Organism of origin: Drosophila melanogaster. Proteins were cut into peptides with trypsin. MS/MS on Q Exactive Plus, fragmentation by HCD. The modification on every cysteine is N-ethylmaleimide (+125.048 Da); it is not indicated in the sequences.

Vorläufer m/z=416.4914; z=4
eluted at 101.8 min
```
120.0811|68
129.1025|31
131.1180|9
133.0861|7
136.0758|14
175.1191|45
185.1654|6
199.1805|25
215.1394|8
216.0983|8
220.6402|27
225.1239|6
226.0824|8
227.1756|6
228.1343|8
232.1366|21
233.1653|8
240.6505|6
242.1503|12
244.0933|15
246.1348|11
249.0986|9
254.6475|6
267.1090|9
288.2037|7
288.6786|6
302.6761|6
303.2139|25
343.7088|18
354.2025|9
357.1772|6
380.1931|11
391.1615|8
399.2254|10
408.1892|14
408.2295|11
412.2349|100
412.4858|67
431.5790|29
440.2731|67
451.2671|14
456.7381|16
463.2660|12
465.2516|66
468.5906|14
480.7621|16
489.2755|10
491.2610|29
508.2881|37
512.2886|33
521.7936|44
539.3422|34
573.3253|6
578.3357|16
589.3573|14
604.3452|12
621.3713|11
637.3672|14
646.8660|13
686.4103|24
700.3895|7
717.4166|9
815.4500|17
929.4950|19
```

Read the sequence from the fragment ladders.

With a charge of 4+, the precursor at m/z 416.4914 amounts to 1661.936 Da as a neutral molecule.

In the y series, reading runs from the C-terminus and begins at water plus a proton (19.018):
y1 175.1191: +156.1013 = R
y2 303.2139: +128.0948 = K
y3 440.2731: +137.0592 = H
y4 539.3422: +99.0691 = V
y5 686.4103: +147.0681 = F
y6 815.4500: +129.0397 = E
y7 929.4950: +114.0450 = N
The whole peptide (MH+) lies 733.45 above the last y ion, matching a gap that this step does not resolve

Starting from a proton (1.007), the b series reads from the N-terminus:
b 508.2881: +507.2808 = a gap that this step does not resolve
b 621.3713: +113.0832 = L/I

Given the precursor mass, the b ion at 621.3713 and the y ion at 929.4950 break bonds that are 113.08 apart: L/I

So far the sequence reads <gap 507.2808>LLNEFVHKR, with masses in place of the unread parts. I and L are not distinguished.

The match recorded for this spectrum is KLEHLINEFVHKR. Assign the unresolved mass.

KLEH weighs 507.281, for the gap of 507.2808.
Whole peptide: calculated 1661.937 Da, measured 1661.936.

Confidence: 99%
Assigned peaks: {"y1": 175.1191, "y2": 303.2139, "y3": 440.2731, "y3^2+": 220.6402, "y4": 539.3422, "y5": 686.4103, "y5^2+": 343.7088, "y6": 815.4500, "y6^2+": 408.2295, "y7": 929.4950, "y7^2+": 465.2516, "y8^2+": 521.7936, "y9^2+": 578.3357, "y10^2+": 646.8660, "y10^3+": 431.5790, "y12^3+": 512.2886, "b4": 508.2881, "b4^2+": 254.6475, "b5": 621.3713, "b8^2+": 489.2755, "y6-18^2+": 399.2254, "y7-17^2+": 456.7381, "b3-17": 354.2025, "b4-17": 491.2610, "b4-17^2+": 246.1348, "b5-17": 604.3452, "b5-17^2+": 302.6761, "b8-17^2+": 480.7621, "precursor-17^4+": 412.2349, "int(LI-28)": 199.1805, "int(NE-28)": 216.0983, "int(NE-18)": 226.0824, "int(LI)": 227.1756, "int(IN)": 228.1343, "int(NE)": 244.0933, "int(EH-18)": 249.0986, "int(EH)": 267.1090, "int(INE)": 357.1772, "int(LEH)": 380.1931, "int(NEF)": 391.1615, "immonium F": 120.0811, "precursor-17^4+ 13C": 412.4858}